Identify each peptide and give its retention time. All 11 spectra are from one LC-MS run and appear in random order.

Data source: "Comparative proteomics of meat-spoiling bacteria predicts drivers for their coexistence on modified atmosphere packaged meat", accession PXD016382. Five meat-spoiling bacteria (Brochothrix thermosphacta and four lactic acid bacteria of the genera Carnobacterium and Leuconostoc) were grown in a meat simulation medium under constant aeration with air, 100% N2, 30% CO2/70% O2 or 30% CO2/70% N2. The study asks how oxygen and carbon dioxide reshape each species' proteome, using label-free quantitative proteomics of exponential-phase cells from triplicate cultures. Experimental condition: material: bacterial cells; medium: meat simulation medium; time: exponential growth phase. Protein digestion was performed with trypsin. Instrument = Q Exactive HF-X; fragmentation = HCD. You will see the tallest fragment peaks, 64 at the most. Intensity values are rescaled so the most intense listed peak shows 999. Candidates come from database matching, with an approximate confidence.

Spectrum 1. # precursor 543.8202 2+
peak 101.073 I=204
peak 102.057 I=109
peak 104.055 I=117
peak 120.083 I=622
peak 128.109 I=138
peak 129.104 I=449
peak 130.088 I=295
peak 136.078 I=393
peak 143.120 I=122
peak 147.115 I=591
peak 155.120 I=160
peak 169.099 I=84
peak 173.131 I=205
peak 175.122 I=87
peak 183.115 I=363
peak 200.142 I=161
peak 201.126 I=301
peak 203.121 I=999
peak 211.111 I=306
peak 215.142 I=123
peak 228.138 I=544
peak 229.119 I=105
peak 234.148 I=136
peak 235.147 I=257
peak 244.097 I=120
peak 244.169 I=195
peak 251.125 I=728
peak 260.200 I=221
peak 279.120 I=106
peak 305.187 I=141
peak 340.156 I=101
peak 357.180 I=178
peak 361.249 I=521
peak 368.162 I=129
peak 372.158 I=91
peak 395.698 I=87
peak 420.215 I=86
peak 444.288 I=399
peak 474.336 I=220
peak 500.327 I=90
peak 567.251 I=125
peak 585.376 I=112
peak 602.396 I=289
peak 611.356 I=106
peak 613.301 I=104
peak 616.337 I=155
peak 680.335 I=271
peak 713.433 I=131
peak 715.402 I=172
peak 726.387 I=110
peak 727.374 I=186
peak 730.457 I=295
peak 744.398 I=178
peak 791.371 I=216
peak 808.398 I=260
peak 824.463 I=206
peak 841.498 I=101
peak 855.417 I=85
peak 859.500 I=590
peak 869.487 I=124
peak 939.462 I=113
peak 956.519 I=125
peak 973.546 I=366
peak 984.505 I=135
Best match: LNEQQITLK (prob. 99%)
Peaks accounted for:
101.07  immonium Q
102.06  immonium E
129.10  y1-18
130.09  y1-17
147.12  y1
200.14  a2
211.11  b2-17
228.14  b2
260.20  y2
340.16  b3-17
357.18  b3
361.25  y3
372.16  int NEQ
474.34  y4
602.40  y5
613.30  b5
713.43  y6-17
726.39  b6
730.46  y6
859.50  y7
956.52  y8-17
973.55  y8
Probably mixed in: FMQLM[Oxidation]DSAK (2+), giving b2 279.12, y3 305.19, y4 420.22, y5 567.25, y6 680.34, y7 808.40
RT: 38.0 min

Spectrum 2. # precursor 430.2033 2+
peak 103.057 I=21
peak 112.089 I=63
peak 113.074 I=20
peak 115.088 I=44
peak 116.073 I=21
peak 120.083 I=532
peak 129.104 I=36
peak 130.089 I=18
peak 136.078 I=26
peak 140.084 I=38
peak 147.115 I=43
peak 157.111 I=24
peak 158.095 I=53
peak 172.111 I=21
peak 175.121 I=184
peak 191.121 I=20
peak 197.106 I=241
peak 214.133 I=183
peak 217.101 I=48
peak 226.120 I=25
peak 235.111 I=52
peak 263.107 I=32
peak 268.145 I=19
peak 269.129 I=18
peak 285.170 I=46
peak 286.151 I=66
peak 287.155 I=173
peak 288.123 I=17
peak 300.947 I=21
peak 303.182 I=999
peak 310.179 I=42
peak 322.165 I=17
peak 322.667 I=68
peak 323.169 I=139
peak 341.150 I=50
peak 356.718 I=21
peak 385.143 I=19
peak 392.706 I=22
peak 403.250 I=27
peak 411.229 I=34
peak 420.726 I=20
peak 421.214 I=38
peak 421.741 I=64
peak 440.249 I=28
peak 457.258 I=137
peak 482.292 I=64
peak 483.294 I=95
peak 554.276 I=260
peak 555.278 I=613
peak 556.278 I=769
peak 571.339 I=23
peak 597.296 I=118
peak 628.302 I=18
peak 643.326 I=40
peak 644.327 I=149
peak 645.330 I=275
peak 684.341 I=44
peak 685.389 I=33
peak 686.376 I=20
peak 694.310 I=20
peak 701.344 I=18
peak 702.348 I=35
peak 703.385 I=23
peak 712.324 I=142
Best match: FDGETYK (prob. 99%)
Peaks accounted for:
120.08  immonium F
129.10  y1-18
130.09  y1-17
136.08  immonium Y
147.12  y1
235.11  a2
263.11  b2
310.18  y2
411.23  y3
597.30  y5
694.31  y6-18
712.32  y6
Probably mixed in: FRVPANR (2+), giving y1 175.12, b3 403.25, y4 457.26, b5 571.34, b6 685.39
RT: 28.3 min

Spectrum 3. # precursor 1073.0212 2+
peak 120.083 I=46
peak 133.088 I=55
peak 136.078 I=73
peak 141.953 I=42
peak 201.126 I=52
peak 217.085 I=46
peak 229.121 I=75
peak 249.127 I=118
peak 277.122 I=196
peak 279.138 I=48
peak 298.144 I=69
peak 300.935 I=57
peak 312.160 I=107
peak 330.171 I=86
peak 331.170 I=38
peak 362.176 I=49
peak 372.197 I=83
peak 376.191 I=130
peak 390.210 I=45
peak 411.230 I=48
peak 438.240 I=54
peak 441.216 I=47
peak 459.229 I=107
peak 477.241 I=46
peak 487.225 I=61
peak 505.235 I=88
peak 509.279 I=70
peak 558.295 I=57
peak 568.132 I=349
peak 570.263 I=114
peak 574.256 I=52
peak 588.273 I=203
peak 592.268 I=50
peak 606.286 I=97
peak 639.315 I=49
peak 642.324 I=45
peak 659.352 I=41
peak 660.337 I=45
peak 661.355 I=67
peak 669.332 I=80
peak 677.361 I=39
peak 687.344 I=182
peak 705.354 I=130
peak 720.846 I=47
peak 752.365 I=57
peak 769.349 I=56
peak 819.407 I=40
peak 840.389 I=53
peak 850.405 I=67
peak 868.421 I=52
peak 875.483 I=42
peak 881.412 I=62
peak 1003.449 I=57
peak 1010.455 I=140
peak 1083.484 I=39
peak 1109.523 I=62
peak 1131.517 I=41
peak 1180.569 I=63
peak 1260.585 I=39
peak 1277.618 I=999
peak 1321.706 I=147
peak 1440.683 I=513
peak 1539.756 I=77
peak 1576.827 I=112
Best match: EFLDTVYPAVEENEAYQK (prob. 99%)
Peaks accounted for:
120.08  immonium F
136.08  immonium Y
201.13  int TV
217.09  int DT
229.12  int LD
249.13  a2
277.12  b2
312.16  int LDT-18
330.17  int LDT
372.20  b3-18
376.19  int FLD
390.21  b3
438.24  y3
477.24  a4
487.23  b4-18
505.24  b4
509.28  y4
588.27  b5-18
606.29  b5
639.32  y11^2
677.36  a6
687.34  b6-18
705.35  b6
720.85  y12^2
752.37  y6
850.41  b7-18
868.42  b7
881.41  y7
1010.46  y8
1109.52  y9
1180.57  y10
1260.59  y11-17
1277.62  y11
1440.68  y12
1539.76  y13
RT: 52.6 min

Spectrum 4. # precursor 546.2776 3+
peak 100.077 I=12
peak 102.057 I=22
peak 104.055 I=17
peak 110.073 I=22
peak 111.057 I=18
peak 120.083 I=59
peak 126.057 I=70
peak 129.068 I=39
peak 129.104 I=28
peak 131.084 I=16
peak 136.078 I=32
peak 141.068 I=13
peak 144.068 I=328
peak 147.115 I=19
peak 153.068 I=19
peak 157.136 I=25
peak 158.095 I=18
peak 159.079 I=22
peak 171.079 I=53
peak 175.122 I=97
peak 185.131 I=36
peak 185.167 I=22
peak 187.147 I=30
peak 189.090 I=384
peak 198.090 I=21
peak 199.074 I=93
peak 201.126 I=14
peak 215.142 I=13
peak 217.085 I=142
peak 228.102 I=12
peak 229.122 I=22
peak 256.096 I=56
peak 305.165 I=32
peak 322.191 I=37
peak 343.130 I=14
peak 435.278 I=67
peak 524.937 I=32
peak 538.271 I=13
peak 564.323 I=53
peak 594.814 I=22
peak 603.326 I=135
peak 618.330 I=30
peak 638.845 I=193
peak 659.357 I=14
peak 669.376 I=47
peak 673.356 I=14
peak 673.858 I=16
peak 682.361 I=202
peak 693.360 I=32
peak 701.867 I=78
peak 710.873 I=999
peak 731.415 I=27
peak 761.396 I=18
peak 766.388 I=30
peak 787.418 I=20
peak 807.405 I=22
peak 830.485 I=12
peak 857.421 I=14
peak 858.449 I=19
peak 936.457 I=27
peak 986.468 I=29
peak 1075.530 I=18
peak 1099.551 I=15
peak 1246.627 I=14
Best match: DTGSALRENEELFR (prob. 99%)
Peaks accounted for:
102.06  immonium E
120.08  immonium F
131.08  int TG-28
141.07  int TG-18
157.14  int AL-28
158.10  y1-17
159.08  int TG
175.12  y1
185.13  int AL
189.09  a2
199.07  b2-18
217.09  b2
256.10  b3-18
305.17  y2-17
322.19  y2
343.13  b4-18
435.28  y3
538.27  y8-17^2
564.32  y4
594.81  y9-17^2
603.33  y9^2
638.85  y10^2
673.36  y11-18^2
673.86  y11-18^2 isotope
682.36  y11^2
693.36  y5
701.87  y12-18^2
710.87  y12^2
761.40  y13^2
807.41  y6
936.46  y7
1075.53  y8-17
RT: 43.9 min

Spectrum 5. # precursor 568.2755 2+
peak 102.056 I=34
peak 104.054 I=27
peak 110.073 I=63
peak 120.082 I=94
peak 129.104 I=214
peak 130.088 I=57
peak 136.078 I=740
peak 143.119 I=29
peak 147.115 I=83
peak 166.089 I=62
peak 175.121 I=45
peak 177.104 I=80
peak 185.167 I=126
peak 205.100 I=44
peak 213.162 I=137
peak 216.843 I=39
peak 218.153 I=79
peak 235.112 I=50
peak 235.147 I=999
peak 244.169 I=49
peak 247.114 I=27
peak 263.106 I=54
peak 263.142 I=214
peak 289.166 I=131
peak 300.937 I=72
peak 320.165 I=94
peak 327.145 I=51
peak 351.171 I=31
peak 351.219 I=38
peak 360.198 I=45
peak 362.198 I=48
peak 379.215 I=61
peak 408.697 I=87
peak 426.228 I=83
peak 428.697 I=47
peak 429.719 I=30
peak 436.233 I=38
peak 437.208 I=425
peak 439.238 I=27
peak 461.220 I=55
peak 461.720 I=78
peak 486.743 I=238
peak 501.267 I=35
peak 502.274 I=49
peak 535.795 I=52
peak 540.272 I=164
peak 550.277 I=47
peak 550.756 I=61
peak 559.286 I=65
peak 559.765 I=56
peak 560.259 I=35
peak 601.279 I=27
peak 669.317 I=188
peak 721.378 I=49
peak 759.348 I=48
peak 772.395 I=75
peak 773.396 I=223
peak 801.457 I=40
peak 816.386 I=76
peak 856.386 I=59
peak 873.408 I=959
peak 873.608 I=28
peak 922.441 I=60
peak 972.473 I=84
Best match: YVGFENHGGR (prob. 99%)
Peaks accounted for:
102.06  immonium E
110.07  immonium H
120.08  immonium F
136.08  immonium Y
175.12  y1
177.10  int GF-28
205.10  int GF
235.15  a2
263.14  b2
289.17  y3
320.17  b3
408.70  y7^2
426.23  y4
428.70  y8-17^2
437.21  y8^2
486.74  y9^2
540.27  y5
559.77  precursor-17^2
669.32  y6
816.39  y7
856.39  y8-17
873.41  y8
972.47  y9
RT: 29.2 min

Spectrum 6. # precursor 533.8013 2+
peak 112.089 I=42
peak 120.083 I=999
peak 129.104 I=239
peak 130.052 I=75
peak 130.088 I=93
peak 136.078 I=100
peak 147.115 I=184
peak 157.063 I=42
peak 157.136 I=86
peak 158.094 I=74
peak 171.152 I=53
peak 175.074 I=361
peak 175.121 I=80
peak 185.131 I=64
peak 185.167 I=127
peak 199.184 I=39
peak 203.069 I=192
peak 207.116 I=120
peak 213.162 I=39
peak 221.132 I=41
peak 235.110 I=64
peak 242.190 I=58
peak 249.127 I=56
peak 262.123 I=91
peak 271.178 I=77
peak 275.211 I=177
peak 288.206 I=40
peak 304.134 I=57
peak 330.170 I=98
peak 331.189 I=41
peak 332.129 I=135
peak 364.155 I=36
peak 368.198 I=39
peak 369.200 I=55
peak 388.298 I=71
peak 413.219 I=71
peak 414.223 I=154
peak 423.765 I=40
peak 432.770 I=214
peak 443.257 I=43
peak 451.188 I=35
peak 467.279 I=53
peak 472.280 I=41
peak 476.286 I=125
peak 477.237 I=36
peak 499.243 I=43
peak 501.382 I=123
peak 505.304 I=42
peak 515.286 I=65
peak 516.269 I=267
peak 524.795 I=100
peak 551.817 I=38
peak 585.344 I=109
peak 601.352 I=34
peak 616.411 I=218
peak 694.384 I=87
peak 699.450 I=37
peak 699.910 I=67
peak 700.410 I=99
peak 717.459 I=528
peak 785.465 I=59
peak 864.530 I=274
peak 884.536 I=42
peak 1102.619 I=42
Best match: DSFTDLLKK (prob. 99%)
Peaks accounted for:
120.08  immonium F
129.10  y1-18
130.09  y1-17
147.12  y1
175.07  a2
203.07  b2
207.12  int SF-28
221.13  int FT-28
235.11  int SF
242.19  int LK
249.13  int FT
275.21  y2
330.17  int TDL
332.13  b3-18
364.16  int FTD
388.30  y3
423.77  y7-18^2
432.77  y7^2
443.26  int TDLL
451.19  b4
467.28  y8-18^2
476.29  y8^2
477.24  int FTDL
501.38  y4
524.80  precursor-18^2
616.41  y5
699.45  y6-18
717.46  y6
864.53  y7
RT: 47.8 min

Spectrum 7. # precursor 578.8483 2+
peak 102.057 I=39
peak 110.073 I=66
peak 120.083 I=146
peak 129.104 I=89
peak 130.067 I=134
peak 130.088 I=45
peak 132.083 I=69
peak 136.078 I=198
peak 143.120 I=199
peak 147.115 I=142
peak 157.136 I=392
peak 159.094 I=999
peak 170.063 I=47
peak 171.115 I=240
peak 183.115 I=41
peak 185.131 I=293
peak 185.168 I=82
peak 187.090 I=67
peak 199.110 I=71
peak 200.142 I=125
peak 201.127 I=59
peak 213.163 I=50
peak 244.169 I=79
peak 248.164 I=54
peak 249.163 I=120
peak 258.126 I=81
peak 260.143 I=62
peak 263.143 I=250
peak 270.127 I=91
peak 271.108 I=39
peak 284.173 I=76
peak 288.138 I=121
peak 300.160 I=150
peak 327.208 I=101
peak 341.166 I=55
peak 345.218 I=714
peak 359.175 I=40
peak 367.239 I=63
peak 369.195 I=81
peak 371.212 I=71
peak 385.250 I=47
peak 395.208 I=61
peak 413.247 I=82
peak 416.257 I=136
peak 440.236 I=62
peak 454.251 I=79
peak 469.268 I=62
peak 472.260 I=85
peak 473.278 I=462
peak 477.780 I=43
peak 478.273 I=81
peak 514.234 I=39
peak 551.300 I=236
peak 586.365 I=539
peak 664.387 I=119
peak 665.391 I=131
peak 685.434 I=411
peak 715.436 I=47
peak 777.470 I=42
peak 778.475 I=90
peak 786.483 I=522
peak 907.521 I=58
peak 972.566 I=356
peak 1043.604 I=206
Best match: IAWTVLGAPTK (prob. 99%)
Peaks accounted for:
129.10  y1-18
130.09  y1-17
143.12  int LG-28
147.12  y1
157.14  a2
159.09  immonium W
171.12  int LG
183.12  int TV-18
185.13  b2
185.17  int VL-28
199.11  int PT
201.13  int TV
213.16  int VL
248.16  y2
258.13  int AW
260.14  int WT-28
270.13  int WT-18
288.14  int WT
327.21  y3-18
341.17  int AWT-18
345.22  y3
359.18  int AWT
371.21  b3
416.26  y4
454.25  b4-18
472.26  b4
473.28  y5
477.78  y9-18^2
478.27  y9-17^2
586.37  y6
685.43  y7
786.48  y8
972.57  y9
1043.60  y10
RT: 52.0 min

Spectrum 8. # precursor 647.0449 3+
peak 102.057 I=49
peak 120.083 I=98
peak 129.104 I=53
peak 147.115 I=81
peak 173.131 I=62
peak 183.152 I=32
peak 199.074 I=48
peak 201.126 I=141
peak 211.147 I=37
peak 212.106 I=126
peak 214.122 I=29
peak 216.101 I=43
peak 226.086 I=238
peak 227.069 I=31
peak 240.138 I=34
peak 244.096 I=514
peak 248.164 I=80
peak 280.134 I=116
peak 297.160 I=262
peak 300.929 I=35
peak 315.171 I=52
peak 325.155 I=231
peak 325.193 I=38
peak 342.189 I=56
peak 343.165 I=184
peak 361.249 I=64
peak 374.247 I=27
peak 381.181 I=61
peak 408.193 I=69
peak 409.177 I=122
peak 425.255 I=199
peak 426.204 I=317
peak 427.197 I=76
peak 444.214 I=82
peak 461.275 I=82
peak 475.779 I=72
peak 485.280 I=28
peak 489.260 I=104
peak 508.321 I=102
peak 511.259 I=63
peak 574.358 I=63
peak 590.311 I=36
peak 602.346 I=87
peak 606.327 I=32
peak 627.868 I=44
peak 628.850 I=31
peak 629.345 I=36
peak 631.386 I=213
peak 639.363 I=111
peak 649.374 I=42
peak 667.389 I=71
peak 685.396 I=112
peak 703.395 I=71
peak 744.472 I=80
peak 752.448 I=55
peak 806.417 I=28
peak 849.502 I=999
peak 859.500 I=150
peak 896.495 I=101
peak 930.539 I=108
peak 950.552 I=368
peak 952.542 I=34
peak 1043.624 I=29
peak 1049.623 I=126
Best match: EKGGLTVPNLADLGLSNIK (prob. 99%)
Peaks accounted for:
102.06  a1
129.10  y1-18
147.12  y1
240.14  b2-18
297.16  b3-18
315.17  b3
325.19  int PNL
374.25  y3
461.28  y4
485.28  b5
511.26  int PNLAD
574.36  y5
627.87  y12^2
631.39  y6
667.39  b7-18
685.40  b7
744.47  y7
859.50  y8
896.50  b9
930.54  y9
1043.62  y10
RT: 57.8 min

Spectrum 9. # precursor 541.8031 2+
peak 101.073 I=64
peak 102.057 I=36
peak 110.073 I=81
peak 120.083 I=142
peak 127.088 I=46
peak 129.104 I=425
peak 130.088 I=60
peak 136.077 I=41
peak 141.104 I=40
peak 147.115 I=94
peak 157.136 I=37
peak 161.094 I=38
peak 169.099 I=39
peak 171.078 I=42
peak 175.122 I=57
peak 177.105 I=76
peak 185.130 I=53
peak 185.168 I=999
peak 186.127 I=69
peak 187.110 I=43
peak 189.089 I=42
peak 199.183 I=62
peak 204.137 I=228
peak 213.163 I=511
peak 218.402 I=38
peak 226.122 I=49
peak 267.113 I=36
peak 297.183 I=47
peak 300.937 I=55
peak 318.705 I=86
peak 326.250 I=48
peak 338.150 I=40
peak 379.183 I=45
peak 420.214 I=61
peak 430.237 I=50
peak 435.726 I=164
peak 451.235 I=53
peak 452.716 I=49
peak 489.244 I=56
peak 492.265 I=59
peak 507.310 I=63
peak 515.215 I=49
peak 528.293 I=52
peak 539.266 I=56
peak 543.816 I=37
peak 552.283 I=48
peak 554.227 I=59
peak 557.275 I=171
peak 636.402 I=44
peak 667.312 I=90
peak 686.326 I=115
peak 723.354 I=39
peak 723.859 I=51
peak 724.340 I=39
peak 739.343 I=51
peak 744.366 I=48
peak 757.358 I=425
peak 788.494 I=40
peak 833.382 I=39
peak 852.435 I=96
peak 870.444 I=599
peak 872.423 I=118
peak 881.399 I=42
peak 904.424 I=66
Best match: VIIAEHTDGK (prob. 99%)
Peaks accounted for:
102.06  immonium E
110.07  immonium H
129.10  y1-18
130.09  y1-17
147.12  y1
157.14  int IA-28
185.13  int IA
185.17  a2
186.13  y2-18
187.11  y2-17
204.14  y2
213.16  b2
267.11  int EH
326.25  b3
338.15  int AEH
379.18  y7^2
420.21  y4
435.73  y8^2
451.24  int IAEH
492.27  y9^2
539.27  y5-18
557.28  y5
686.33  y6
739.34  y7-18
757.36  y7
852.44  y8-18
870.44  y8
RT: 27.3 min

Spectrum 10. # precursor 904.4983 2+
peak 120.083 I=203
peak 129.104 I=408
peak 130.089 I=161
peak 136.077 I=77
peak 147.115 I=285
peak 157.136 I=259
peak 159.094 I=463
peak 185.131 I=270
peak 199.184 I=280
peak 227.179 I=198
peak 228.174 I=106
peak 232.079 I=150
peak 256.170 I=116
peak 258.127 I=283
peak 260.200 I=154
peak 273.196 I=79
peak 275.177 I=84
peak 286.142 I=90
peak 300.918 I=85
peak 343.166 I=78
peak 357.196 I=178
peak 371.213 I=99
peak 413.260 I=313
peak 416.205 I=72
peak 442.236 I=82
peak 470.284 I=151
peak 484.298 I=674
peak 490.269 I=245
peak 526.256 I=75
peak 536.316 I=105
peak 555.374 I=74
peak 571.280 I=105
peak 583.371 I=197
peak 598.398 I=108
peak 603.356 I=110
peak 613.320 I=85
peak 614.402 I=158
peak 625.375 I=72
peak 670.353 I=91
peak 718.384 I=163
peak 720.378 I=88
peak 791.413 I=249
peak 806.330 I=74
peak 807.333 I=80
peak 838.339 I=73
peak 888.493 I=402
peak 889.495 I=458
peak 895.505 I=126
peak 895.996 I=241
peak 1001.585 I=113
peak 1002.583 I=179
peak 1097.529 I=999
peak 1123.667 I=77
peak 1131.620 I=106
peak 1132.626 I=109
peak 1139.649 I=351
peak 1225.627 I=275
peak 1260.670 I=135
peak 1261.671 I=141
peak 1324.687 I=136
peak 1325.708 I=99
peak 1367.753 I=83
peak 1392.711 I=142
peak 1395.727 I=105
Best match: LIWAVKPGYEDEFIK (prob. 99%)
Peaks accounted for:
120.08  immonium F
129.10  y1-18
130.09  y1-17
136.08  immonium Y
147.12  y1
159.09  immonium W
199.18  a2
227.18  b2
228.17  int VK
258.13  int WA
260.20  y2
357.20  int WAV
371.21  int IWA
413.26  b3
470.28  int IWAV
484.30  b4
536.32  y4
555.37  a5
583.37  b5
613.32  y10^2
791.41  y13^2
1097.53  y9
1139.65  b10-18
1225.63  y10
1324.69  y11
1395.73  y12
Probably mixed in: AIAC[Carbamidomethyl]MEEIGIDISQQK (2+), giving b2 185.13, b3 256.17, y2 275.18, b4 416.21, y4 490.27, y5 603.36, y6 718.38, y8 888.49
RT: 53.6 min

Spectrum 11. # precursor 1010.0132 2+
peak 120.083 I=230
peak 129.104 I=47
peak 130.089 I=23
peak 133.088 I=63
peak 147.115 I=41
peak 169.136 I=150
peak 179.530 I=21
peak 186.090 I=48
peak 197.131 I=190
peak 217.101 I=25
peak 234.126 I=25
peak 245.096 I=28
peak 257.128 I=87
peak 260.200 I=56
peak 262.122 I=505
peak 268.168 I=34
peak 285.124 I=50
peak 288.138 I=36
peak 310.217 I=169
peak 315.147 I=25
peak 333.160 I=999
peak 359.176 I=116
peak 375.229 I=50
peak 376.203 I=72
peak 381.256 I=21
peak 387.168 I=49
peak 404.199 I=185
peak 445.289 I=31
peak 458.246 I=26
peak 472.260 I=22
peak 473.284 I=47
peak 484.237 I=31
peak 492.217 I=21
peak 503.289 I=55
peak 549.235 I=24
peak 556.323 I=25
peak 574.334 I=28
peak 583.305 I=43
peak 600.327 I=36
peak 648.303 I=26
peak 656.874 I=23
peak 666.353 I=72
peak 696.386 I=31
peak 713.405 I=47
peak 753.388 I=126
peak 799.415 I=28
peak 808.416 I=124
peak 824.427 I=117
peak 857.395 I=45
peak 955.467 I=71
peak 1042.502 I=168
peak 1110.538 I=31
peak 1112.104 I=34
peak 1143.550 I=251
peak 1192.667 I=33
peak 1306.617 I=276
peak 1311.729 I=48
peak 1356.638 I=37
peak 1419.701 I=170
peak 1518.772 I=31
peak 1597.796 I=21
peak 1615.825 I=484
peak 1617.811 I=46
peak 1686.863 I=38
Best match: FNAAPVLYTSMASYQDLK (prob. 99%)
Peaks accounted for:
120.08  immonium F
129.10  y1-18
130.09  y1-17
147.12  y1
169.14  int PV-28
186.09  int NA
197.13  int PV
234.13  a2
245.10  b2-17
257.13  int NAA
260.20  y2
262.12  b2
268.17  int APV
310.22  int PVL
315.15  b3-18
333.16  b3
375.23  y3
376.20  a4
381.26  int APVL
387.17  b4-17
404.20  b4
473.28  int PVLY
503.29  y4
574.33  int PVLYT
600.33  b6
666.35  y5
696.39  b7-17
713.41  b7
753.39  y6
799.42  y14-18^2
808.42  y14^2
824.43  y7
955.47  y8
1042.50  y9
1143.55  y10
1306.62  y11
1419.70  y12
1518.77  y13
1615.83  y14
1686.86  y15
RT: 56.8 min